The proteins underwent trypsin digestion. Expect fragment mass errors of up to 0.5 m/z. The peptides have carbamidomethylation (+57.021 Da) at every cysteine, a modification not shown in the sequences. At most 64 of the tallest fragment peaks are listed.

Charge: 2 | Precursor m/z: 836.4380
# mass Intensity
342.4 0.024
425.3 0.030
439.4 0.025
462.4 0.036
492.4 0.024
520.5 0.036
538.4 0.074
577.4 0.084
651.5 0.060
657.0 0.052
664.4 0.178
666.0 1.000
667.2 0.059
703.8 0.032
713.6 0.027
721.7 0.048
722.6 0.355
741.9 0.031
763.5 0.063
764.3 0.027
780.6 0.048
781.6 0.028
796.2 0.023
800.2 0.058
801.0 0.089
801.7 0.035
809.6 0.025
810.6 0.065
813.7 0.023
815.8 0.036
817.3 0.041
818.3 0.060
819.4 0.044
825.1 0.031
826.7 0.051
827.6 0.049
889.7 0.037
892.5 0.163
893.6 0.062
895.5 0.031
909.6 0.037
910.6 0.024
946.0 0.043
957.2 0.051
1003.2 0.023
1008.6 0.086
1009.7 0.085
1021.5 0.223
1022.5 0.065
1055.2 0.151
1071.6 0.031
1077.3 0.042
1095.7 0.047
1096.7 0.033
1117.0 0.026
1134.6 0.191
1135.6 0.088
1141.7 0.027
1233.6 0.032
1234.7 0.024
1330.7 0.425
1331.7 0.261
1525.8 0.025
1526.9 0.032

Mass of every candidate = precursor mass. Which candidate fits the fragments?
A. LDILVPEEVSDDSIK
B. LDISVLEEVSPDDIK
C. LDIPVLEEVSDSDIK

C fits best. For the b and y ions, the match counts are 16 for A, 5 for B and 20 for C.

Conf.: 0.99
Interpreted peaks: 342.4 -> b3, 439.4 -> b4, 462.4 -> y4, 520.5 -> b5-H2O, 538.4 -> b5, 577.4 -> y5, 651.5 -> b6, 664.4 -> y6, 666.0 -> y12++, 722.6 -> y13++, 763.5 -> y7, 764.3 -> y7 M+1, 780.6 -> b7, 781.6 -> b7 M+1, 892.5 -> y8, 893.6 -> y8 M+1, 909.6 -> b8, 910.6 -> b8 M+1, 1008.6 -> b9, 1021.5 -> y9, 1022.5 -> y9 M+1, 1095.7 -> b10, 1096.7 -> b10 M+1, 1134.6 -> y10, 1135.6 -> y10 M+1, 1233.6 -> y11, 1234.7 -> y11 M+1, 1330.7 -> y12, 1331.7 -> y12 M+1, 1525.8 -> b14